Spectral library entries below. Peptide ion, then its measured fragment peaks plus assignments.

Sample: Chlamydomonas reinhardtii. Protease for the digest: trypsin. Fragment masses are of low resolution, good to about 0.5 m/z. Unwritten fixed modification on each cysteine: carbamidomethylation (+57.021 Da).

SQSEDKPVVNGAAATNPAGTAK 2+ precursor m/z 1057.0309
544.45 12 y6
658.40 8 y7 or b6-NH3
784.10 29 y17 2+
830.53 9 y9
841.72 8 y18 2+
871.43 13 b8
901.43 12 y10
970.60 17 b9
993.08 15
995.52 15
996.48 13
1012.59 21 y12-NH3
1013.74 16
1014.82 24
1017.92 11
1020.51 13
1024.44 10
1025.39 15
1029.62 21 y12
1031.33 16
1035.71 10
1036.79 10
1038.59 12
1039.69 32
1048.16 9 prec-H2O 2+
1084.67 10 b10
1109.19 13
1116.85 22
1117.70 18
1143.72 31 y13
1144.80 12 y13 M+1
1212.74 8 b12
1242.85 17 y14
1243.78 10 y14 M+1
1420.78 9 y16-H2O
1421.93 11
1438.85 100 y16
1439.85 47 y16 M+1
1569.77 13 b16
1570.93 12 b16 M+1
Estimated confidence: 0.99

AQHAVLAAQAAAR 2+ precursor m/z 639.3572
319.18 7 b3-H2O
337.09 13 b3
408.19 21 b4
500.18 11
507.21 35 b5
516.61 34
517.61 10
518.24 16
539.74 89 y11 2+
540.41 42
574.73 60
575.39 100
586.62 8
587.26 37 y6
590.44 9
603.39 7 b6-NH3
606.60 7
607.49 8
613.95 6
619.12 7
620.33 29 b6
621.52 57
622.40 14
627.33 9
629.98 35 prec-H2O 2+
630.90 20
658.33 41 y7
659.38 10 y7 M+1
678.46 13
691.36 16 b7
692.34 7 b7 M+1
762.39 9 b8
771.45 48 y8
772.43 16 y8 M+1
774.58 9
870.43 38 y9
871.43 21 y9 M+1
941.53 29 y10
942.50 12 y10 M+1
1078.58 8 y11
Estimated confidence: 0.99

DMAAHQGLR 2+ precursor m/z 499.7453
171.06 14
219.09 23 a2
247.04 25 b2
305.77 32 y5 2+
318.10 34 b3
329.26 22
341.31 29 y6 2+
345.25 28 y3
376.83 82 y7 2+
442.38 100 y8 2+
445.01 18
457.12 16
463.61 58
464.46 17
466.96 20
469.30 16
472.67 41
473.28 69 y4
478.68 46
482.17 15
483.14 54
484.20 20
485.42 17
487.29 25
488.21 74
490.98 97 prec-H2O 2+
491.76 21
492.66 26
493.85 19
517.98 15
526.24 21 b5
610.39 75 y5
611.34 23 y5 M+1
632.49 56
654.38 14 b6
676.04 27
681.26 77 y6
682.41 24 y6 M+1
752.45 40 y7
753.50 21 y7 M+1
Estimated confidence: 0.99

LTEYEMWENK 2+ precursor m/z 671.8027
390.21 14 y3
522.04 15
534.30 13
535.11 13
559.29 11 y4-NH3
562.58 11
566.03 12
576.35 38 y4
600.22 12
615.32 10 y9 2+
618.35 12 b5-H2O
636.27 21 b5
645.11 11
653.55 25
654.43 37
657.24 23
657.93 11
659.24 16
660.08 18
661.21 16
662.60 100 prec-H2O 2+
663.34 40
685.52 22
707.50 38 y5
708.52 12 y5 M+1
736.14 11
741.26 10
749.20 11
767.45 23 b6
777.52 13
793.55 24
836.41 28 y6
837.38 10 y6 M+1
843.09 20
899.76 10
953.50 16 b7
999.47 37 y7
1000.47 15 y7 M+1
1128.55 47 y8
1129.56 26 y8 M+1
Estimated confidence: 0.99

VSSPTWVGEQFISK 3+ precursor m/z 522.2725
234.17 17 y2
329.84 10
347.25 13 y3
365.30 29
379.29 82 b7 2+
404.85 52 y7 2+
407.91 27 b8 2+
454.43 70 y8 2+
472.33 13 b5 or b9 2+
487.28 39
494.34 16 y4
503.57 9
504.38 22
505.18 11
510.49 35
511.29 9
513.55 13
516.05 43
547.46 12 y9 2+
568.77 11
569.53 24
609.57 23
610.47 16
622.39 19 y5
640.31 17 b6-H2O
658.34 54 b6
659.33 24 b6 M+1
661.16 15
666.51 40 b12 2+
667.40 9
690.18 20 y12 2+
709.85 11 b13 2+
710.46 9
731.96 11
733.43 9 y13 2+ or y6-H2O
751.46 16 y6
757.42 21 b7
808.47 100 y7
809.48 42 y7 M+1
810.48 10
Estimated confidence: 0.99